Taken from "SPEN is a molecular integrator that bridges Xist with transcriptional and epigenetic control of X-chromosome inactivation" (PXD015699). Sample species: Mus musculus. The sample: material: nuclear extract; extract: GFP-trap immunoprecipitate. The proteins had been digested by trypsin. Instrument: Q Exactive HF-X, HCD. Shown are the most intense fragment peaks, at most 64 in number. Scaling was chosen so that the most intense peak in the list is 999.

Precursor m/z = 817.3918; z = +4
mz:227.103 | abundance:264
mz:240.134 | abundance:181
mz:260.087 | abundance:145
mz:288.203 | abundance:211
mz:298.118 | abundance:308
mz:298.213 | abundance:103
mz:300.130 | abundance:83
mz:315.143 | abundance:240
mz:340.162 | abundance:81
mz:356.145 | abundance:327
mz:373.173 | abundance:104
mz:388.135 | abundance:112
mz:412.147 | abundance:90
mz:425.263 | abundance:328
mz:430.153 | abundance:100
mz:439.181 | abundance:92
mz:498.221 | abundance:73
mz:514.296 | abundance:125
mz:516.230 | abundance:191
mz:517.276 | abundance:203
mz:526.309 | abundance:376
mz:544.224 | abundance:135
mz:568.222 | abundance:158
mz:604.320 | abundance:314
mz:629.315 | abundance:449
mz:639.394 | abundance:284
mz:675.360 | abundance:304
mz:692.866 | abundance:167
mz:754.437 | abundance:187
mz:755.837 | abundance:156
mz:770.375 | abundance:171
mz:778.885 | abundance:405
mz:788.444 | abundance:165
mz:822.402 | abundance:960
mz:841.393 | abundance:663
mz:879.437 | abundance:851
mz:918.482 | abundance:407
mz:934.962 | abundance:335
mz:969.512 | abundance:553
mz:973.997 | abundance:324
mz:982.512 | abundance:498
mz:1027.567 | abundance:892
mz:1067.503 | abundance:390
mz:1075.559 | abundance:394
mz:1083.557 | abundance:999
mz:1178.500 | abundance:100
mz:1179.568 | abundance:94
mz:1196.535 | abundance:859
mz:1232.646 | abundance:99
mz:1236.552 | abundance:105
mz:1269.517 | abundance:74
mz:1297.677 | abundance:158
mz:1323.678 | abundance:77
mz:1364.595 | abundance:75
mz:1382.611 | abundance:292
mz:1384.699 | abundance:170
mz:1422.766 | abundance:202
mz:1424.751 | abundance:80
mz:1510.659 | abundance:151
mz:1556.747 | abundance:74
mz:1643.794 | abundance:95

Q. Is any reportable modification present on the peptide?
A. No modification to report.

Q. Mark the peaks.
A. [(288.203, "y2 +LR"), (425.263, "y3 +H"), (526.309, "y4 +T"), (639.394, "y5 +L"), (969.512, "y8 +TND"), (1083.557, "y9 +N"), (1297.677, "y11 +TL"), (692.866, "y12 2+ +S"), (1556.747, "y14 +GD"), (778.885, "y14 2+"), (1643.794, "y15 +S"), (822.402, "y15 2+"), (629.315, "b5"), (841.393, "b7 +PD"), (1067.503, "b9 +PE"), (1196.535, "b10 +E"), (1382.611, "b11 +W"), (1510.659, "b12 +Q"), (755.837, "b12 2+"), (770.375, "y14-NH3 2+"), (1364.595, "b11-H2O"), (227.103, "int EP"), (260.087, "int SGD"), (315.143, "int WQ"), (356.145, "int EEP"), (373.173, "int LSGD"), (388.135, "int EEE"), (439.181, "int EPDP"), (516.230, "int KEEE"), (568.222, "int PDPEE")]

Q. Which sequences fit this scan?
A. IKEEEPDPEEWQLSGDSTLNTNDLTHLR
Probability correct: 99%
Other possibilities: nothing close
Likely interfering peptide: LEFLHKTPVEEVPAAIAPFQGR/3 at m/z 817.11, with y5 604.320, y6 675.360, y7 788.444, y10 1027.567, b12 1422.766